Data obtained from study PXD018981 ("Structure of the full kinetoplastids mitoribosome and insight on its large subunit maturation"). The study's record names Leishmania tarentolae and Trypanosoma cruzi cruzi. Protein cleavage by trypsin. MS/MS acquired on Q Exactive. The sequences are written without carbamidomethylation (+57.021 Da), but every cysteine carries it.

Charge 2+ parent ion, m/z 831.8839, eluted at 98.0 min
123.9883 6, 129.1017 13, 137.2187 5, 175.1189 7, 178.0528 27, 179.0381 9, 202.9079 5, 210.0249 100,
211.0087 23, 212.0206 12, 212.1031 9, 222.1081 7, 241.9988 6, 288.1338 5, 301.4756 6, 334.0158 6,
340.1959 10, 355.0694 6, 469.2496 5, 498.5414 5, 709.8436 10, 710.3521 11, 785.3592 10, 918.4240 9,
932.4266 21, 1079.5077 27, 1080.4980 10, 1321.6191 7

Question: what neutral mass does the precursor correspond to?
The value is 1661.753 Da, the product of (m/z − 1.00728) and 2.

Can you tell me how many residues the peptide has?
Residues: 13.

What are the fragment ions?
175.1189,y1
340.1959,int. PNK
709.8436,y11^2
785.3592,y6
932.4266,y7
1079.5077,y8
1321.6191,y10

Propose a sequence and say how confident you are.
DEPNKFFFTCTTR [very strong, 99%]